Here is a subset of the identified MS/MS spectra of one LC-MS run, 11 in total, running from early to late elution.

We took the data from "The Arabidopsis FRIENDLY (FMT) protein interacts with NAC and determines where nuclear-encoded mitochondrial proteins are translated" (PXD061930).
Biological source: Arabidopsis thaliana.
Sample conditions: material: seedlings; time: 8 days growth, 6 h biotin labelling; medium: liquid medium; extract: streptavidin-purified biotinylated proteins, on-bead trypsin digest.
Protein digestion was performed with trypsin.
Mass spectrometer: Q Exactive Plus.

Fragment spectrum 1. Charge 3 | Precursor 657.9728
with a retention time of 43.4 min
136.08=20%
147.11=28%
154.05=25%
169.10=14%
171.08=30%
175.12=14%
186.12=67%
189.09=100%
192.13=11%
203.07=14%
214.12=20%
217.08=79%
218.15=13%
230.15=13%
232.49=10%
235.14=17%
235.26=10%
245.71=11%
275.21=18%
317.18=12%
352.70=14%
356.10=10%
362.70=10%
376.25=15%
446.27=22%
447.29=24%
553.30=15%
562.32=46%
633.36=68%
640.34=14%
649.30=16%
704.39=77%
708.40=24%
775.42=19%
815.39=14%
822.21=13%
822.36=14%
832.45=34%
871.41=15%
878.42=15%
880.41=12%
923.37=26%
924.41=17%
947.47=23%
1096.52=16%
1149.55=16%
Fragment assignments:
- y1 +K, 147.11
- y2 +K, 275.21
- y3 +T, 376.25
- y4 +A, 447.29
- y5 +D, 562.32
- y6 +A, 633.36
- y6 2+, 317.18
- y7 +A, 704.39
- y7 2+, 352.70
- y8 +A, 775.42
- y9 +G, 832.45
- y10 +D, 947.47
- y12 +SD, 1149.55
- b2 +SE, 217.08
- b8, 822.36
- a2, 189.09
- int DS, 203.07
- int AAA, 214.12
- int TK, 230.15
Best match: SEDSKFGASDDGAAADATKK isolated at M+1, probability 0.99

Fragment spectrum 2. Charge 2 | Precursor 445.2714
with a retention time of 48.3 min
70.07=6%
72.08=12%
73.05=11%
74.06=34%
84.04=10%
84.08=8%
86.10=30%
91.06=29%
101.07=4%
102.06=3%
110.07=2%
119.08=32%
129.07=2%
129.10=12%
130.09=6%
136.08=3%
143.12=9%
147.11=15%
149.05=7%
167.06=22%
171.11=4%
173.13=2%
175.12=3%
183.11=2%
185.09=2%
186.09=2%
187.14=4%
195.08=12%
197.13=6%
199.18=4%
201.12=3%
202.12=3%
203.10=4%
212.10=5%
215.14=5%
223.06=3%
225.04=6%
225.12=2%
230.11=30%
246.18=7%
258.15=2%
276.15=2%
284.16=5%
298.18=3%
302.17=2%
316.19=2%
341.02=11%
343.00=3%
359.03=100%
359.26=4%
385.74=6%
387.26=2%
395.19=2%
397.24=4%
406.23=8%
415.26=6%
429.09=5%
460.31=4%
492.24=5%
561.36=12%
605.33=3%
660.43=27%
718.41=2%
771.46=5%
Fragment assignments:
- y1 +K, 147.11
- y2 +V, 246.18
- y3 +L, 359.26
- y4 +T, 460.31
- y5 +T, 561.36
- y6 +V, 660.43
- b2 +TQ, 230.11
- y1-H2O, 129.10
- y1-NH3, 130.09
- y7-NH3, 771.46
- y7-H2O 2+, 385.74
- b2-H2O, 212.10
- a1, 74.06
- a2, 202.12
- int VTT-H2O, 284.16
- int TTL-H2O, 298.18
- int VTT, 302.17
- int TTL, 316.19
- int VTTL, 415.26
- V immonium, 72.08
- Q-NH3 immonium, 84.04
- K-NH3 immonium, 84.08
- L/I immonium, 86.10
- Q immonium, 101.07
Best match: TQVTTLVK, probability 0.99

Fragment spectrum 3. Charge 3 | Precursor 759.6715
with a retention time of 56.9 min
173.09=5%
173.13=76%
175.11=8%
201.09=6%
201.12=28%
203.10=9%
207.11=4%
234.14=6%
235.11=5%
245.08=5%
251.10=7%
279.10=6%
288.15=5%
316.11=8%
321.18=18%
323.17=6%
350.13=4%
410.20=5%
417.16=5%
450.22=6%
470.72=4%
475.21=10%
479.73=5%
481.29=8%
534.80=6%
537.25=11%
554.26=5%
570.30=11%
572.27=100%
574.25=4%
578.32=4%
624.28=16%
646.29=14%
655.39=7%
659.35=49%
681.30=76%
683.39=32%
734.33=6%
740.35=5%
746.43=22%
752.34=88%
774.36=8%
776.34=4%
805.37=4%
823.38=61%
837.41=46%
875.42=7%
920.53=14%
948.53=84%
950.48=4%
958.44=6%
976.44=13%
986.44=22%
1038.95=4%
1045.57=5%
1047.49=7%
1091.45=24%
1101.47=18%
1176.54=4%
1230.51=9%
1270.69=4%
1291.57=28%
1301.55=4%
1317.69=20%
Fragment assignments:
- y2 +SK, 234.14
- y3 +S, 321.18
- y4 +E, 450.22
- y5 +S, 537.25
- y6 +S, 624.28
- y7 +G, 681.30
- y8 +A, 752.34
- y9 +A, 823.38
- y10 +Y, 986.44
- y11 +D, 1101.47
- y12 +E, 1230.51
- y13 +A, 1301.55
- y20 2+, 1038.95
- b2 +SI, 201.12
- b3 +S, 288.15
- b7, 774.36
- b8 +T, 875.42
- b10 +TA, 1047.49
- b11 +E, 1176.54
- b12 +D, 1291.57
- b12 2+, 646.29
- y8-H2O, 734.33
- y9-H2O, 805.37
- b9-H2O, 958.44
- b9-H2O 2+, 479.73
- a2, 173.13
- int TA, 173.09
- int TT-CO, 175.11
- int AE, 201.09
- int TT, 203.10
- int YA-CO, 207.11
- int YA, 235.11
- int ED, 245.08
- int DY-CO, 251.10
- int DY, 279.10
- int AED, 316.11
- int DYA, 350.13
- int TAED, 417.16
Best match: SISDKQN[+0.9840]TTAEDYAAGSSESSK, probability 0.90; alternatively SISDKQ[+0.9840]NTTAEDYAAGSSESSK, probability 0.05

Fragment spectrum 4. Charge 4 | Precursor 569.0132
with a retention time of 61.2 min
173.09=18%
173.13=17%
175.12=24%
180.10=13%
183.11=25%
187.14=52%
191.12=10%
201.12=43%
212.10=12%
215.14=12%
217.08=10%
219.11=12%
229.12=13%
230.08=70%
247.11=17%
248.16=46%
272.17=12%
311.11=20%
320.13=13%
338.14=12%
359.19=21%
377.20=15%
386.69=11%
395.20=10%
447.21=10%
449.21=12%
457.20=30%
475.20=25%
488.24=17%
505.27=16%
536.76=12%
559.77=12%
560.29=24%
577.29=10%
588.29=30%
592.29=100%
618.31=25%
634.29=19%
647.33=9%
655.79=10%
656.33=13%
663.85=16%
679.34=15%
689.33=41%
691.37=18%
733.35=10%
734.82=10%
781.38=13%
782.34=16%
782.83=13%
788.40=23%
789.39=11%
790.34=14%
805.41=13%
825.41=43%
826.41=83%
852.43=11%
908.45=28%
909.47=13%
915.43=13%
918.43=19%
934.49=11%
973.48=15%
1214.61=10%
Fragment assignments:
- y2 +TK, 248.16
- y3 +E, 377.20
- y4 +Q, 505.27
- y5 +S, 592.29
- y6 +V, 691.37
- y7 +N, 805.41
- y11 2+, 655.79
- b3 +EAH, 338.14
- b4 +H, 475.20
- b5 +L, 588.29
- b6 3+ +P, 229.12
- y3-H2O, 359.19
- y3-H2O 2+, 180.10
- y4-NH3, 488.24
- b3-H2O, 320.13
- b4-H2O, 457.20
- b7-H2O, 781.38
- b13-H2O 2+, 782.34
- b13-NH3 2+, 782.83
- a2, 173.09
- a4, 447.21
Best match: EAHHLPNYM[+15.9949]KDDNVSQETK isolated at M+1, probability 0.98

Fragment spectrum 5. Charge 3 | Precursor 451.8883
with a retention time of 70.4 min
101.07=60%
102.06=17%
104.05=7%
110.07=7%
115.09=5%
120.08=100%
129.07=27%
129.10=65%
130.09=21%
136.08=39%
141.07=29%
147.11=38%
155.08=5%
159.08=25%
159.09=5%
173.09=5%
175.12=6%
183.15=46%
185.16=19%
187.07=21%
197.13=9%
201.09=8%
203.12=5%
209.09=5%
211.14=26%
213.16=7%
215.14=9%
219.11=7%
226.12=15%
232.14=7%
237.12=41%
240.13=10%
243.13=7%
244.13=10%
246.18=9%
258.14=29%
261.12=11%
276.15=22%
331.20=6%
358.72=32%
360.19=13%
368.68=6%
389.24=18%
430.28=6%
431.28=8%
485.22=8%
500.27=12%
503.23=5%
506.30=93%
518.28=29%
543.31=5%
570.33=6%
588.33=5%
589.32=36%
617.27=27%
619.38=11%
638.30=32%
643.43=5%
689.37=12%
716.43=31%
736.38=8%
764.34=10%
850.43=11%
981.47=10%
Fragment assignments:
- y1 +K, 147.11
- y2 +E, 276.15
- y3 +I, 389.24
- y4 +E, 518.28
- y5 +A, 589.32
- y6 +F, 736.38
- y7 +N, 850.43
- y8 +M, 981.47
- b2 +GA, 129.07
- b5 +DKM, 503.23
- b6 +N, 617.27
- b7 +F, 764.34
- y1-H2O, 129.10
- y1-NH3, 130.09
- y2-H2O, 258.14
- y4-H2O, 500.27
- b5-H2O, 485.22
- a2, 101.07
- E immonium, 102.06
- M immonium, 104.05
- F immonium, 120.08
Best match: GADKMNFAEIEK isolated at M+1, probability 0.99

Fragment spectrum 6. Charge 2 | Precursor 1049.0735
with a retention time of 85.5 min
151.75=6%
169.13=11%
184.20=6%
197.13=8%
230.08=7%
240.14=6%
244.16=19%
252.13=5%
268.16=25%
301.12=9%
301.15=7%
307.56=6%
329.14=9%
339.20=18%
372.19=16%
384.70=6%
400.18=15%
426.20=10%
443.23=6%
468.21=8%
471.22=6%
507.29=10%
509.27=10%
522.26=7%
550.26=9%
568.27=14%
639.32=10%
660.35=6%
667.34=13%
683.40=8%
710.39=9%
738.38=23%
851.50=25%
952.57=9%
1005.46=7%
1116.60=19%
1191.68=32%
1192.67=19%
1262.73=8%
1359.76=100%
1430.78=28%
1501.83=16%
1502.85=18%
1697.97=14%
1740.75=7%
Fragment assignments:
- y2 +PK, 244.16
- y7, 683.40
- y9 +PA, 851.50
- y13, 1191.68
- y14 +A, 1262.73
- y15 +P, 1359.76
- y16 +A, 1430.78
- y17 +A, 1501.83
- y19 +PV, 1697.97
- b3 +GGD, 230.08
- b4 +V, 329.14
- b5 +A, 400.18
- b8 +PVA, 667.34
- b9 +A, 738.38
- a4, 301.15
- a5, 372.19
- a9, 710.39
- int PV-CO, 169.13
- int PV, 197.13
- int AAP, 240.14
- int VAP, 268.16
- int APVA, 339.20
- int PVAAPA, 507.29
- int PAPAAT, 509.27
- y17 13C, 1502.85
Best match: GGDVAPVAAPAPAATPAPTAAVPK, probability 0.90

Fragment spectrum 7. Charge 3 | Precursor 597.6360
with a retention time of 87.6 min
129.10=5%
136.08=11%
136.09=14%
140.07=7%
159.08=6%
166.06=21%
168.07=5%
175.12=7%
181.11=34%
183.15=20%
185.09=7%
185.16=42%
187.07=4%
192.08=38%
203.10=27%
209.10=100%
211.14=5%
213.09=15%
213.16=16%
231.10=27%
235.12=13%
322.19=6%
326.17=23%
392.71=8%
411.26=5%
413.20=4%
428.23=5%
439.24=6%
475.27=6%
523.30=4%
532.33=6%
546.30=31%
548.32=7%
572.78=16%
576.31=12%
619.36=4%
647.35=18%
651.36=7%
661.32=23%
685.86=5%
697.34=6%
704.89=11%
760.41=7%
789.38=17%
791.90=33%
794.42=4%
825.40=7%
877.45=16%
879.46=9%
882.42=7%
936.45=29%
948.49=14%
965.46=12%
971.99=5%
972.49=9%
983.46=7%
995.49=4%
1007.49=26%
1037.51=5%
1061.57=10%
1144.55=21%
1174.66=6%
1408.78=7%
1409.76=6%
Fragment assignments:
- y1 +R, 175.12
- y5, 475.27
- y6 +A, 546.30
- y7 +N[+0.9840], 661.32
- y8 +Q, 789.38
- y9 +F, 936.45
- y10 +A, 1007.49
- y11 +H, 1144.55
- y11 2+, 572.78
- y13 2+ +LI, 685.86
- y15 2+ +PD, 791.90
- b2 +AH, 209.10
- b6, 647.35
- b7 2+ +H, 392.71
- b8 2+ +A, 428.23
- a2, 181.11
- a6, 619.36
- int TG, 159.08
- int PD-CO, 185.09
- int N[+0.9840]A, 187.07
- int PD, 213.09
- int HP, 235.12
- int IHA, 322.19
- int PDL, 326.17
- int PDLIH, 576.31
Best match: AHPDLIHAFQN[+0.9840]AAATGR, probability 0.99

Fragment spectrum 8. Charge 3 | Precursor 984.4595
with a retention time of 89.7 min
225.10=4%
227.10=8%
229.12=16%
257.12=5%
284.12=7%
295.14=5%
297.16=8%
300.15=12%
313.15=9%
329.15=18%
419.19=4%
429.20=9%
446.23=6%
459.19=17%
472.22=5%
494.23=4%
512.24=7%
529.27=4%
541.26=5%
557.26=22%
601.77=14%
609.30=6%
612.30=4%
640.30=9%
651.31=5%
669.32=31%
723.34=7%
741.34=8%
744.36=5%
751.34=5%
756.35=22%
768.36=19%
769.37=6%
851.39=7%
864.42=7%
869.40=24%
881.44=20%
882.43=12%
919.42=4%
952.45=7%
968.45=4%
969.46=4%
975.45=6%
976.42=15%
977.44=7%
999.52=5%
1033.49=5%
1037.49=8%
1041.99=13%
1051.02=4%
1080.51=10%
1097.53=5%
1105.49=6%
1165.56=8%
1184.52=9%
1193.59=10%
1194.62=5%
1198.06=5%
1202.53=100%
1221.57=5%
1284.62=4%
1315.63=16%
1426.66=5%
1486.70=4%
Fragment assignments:
- y4, 459.19
- y6 +PI, 669.32
- y7 +S, 756.35
- y8 +Y, 919.42
- y10 +EG, 1105.49
- y11 +P, 1202.53
- y11 2+, 601.77
- y12 +L, 1315.63
- y19 2+, 1041.99
- y22 2+ +PSQ, 1198.06
- y26 2+, 1426.66
- b2 +VE, 229.12
- b3 +A, 300.15
- b4 +E, 429.20
- b5 +Q, 557.26
- b7 +PS, 741.34
- b8 +Q, 869.40
- b10 +PA, 1037.49
- b11 +Q, 1165.56
- y6-H2O, 651.31
- y11-H2O, 1184.52
- y19-NH3 2+, 1033.49
- b7-H2O, 723.34
- b8-H2O, 851.39
- int HS, 225.10
- int PE, 227.10
- int QQ, 257.12
- int PEG, 284.12
- int QPS-H2O, 295.14
- int QPA, 297.16
- int QPS, 313.15
- int AEQ, 329.15
- int QSQQ, 472.22
- int PAQSQ, 512.24
- int PSQPAQ, 609.30
- int PAQSQQ, 640.30
Best match: VEAEQPSQPAQSQQQLPEGYSPIHSSE, probability 0.99

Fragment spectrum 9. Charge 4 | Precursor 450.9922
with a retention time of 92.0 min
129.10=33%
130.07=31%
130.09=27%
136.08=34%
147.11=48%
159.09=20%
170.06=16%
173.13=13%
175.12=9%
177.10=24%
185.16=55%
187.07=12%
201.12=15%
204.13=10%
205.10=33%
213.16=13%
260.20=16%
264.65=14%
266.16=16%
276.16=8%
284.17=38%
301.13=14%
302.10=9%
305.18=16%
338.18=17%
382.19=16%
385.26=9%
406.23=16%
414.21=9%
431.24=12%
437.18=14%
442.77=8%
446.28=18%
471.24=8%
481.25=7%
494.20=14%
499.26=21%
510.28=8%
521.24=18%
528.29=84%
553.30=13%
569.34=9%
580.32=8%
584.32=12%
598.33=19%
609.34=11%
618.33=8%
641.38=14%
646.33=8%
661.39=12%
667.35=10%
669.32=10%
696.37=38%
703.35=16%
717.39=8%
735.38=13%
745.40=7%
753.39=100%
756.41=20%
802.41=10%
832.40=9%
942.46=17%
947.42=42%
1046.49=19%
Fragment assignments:
- y1 +K, 147.11
- y2 +H, 284.17
- y3 +F, 431.24
- y4 +P, 528.29
- y4 2+, 264.65
- y5 +L, 641.38
- y6 +D, 756.41
- y8 +GE, 942.46
- b2 +IV, 213.16
- y1-H2O, 129.10
- y1-NH3, 130.09
- y2-H2O, 266.16
- y3-NH3, 414.21
- y4-H2O, 510.28
- a2, 185.16
- int GED, 302.10
- int PFH, 382.19
Best match: IVSRPASFGEDLPFHK isolated at M+1, probability 0.99

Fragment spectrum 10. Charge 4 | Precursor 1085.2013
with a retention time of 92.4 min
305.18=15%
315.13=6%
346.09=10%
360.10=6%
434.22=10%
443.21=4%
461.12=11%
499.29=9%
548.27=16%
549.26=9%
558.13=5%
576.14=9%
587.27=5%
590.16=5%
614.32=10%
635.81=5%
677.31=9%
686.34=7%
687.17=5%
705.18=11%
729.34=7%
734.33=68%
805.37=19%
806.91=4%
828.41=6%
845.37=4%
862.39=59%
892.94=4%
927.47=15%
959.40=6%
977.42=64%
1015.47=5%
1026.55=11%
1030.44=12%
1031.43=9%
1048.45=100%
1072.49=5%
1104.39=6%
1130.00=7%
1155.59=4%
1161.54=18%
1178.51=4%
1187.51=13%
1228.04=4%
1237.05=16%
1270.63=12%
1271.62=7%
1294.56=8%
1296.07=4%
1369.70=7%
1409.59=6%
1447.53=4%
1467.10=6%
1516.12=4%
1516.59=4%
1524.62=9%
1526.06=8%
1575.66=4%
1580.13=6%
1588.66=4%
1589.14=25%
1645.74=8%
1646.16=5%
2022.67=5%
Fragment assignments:
- y3 +ASK, 305.18
- y4 +E, 434.22
- y5 +N, 548.27
- y6 +E, 677.31
- y7 +G, 734.33
- y8 +A, 805.37
- y9 +G, 862.39
- y10 +D, 977.42
- y11 +A, 1048.45
- y12 +I, 1161.54
- b4, 499.29
- b5 +N[+0.9840], 614.32
- b6 +D, 729.34
- b7 +V, 828.41
- b8 +V, 927.47
- b9 +V, 1026.55
- b10 +E, 1155.59
- b11 +D, 1270.63
- b11 2+, 635.81
- b12 +V, 1369.70
- b14 2+ +KD, 806.91
- b16 2+ +GD, 892.94
- b19 2+ +EDD, 1072.49
- b20 2+ +D, 1130.00
- b21 2+ +D, 1187.51
- b22 2+ +V, 1237.05
- b23 2+ +D, 1294.56
- b25 2+ +DD, 1409.59
- b26 2+ +D, 1467.10
- b27 2+ +D, 1524.62
- b28 2+ +E, 1589.14
- y9-NH3, 845.37
- y10-H2O, 959.40
- y11-H2O, 1030.44
- y11-NH3, 1031.43
- y29-NH3 2+, 1526.06
- b21-H2O 2+, 1178.51
- b22-H2O 2+, 1228.04
- b27-NH3 2+, 1516.12
- b28-H2O 2+, 1580.13
- int NEA, 315.13
- int DDD, 346.09
- int EN[+0.9840]D, 360.10
- int VVED, 443.21
- int DDDD, 461.12
Best match: LQKEN[+0.9840]DVVVEDVKDGDEDDDDVDDDDDEIADGAGENEASK, probability 0.98

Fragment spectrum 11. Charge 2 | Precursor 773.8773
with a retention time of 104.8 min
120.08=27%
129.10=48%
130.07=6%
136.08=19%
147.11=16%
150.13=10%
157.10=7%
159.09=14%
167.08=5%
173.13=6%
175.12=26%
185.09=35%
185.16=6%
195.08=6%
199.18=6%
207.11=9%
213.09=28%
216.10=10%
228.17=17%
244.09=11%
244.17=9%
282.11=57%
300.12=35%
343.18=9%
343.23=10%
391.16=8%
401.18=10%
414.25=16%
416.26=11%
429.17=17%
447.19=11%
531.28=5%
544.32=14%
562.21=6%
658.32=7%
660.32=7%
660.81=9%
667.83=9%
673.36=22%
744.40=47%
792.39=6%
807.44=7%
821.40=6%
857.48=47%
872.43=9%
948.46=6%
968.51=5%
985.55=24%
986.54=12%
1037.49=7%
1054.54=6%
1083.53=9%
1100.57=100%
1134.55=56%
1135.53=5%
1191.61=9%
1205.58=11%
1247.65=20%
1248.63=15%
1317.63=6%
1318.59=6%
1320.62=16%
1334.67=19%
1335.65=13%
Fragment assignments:
- y1 +R, 175.12
- y3 +LQ, 416.26
- y4 +Q, 544.32
- y5 +E, 673.36
- y6 +A, 744.40
- y7 +L, 857.48
- y8 +Q, 985.55
- y9 +N[+0.9840], 1100.57
- y10 +F, 1247.65
- y11 +S, 1334.67
- y11 2+, 667.83
- b2 +DP, 213.09
- b3 +S, 300.12
- b4 +F, 447.19
- b5 +N[+0.9840], 562.21
- y8-NH3, 968.51
- y9-NH3, 1083.53
- y11-NH3, 1317.63
- b2-H2O, 195.08
- b3-H2O, 282.11
- b4-H2O, 429.17
- a2, 185.09
- int N[+0.9840]Q-CO, 216.10
- int N[+0.9840]Q, 244.09
- int FN[+0.9840]Q, 391.16
- F immonium, 120.08
Best match: DPSFN[+0.9840]QLAEQLQR, probability 0.99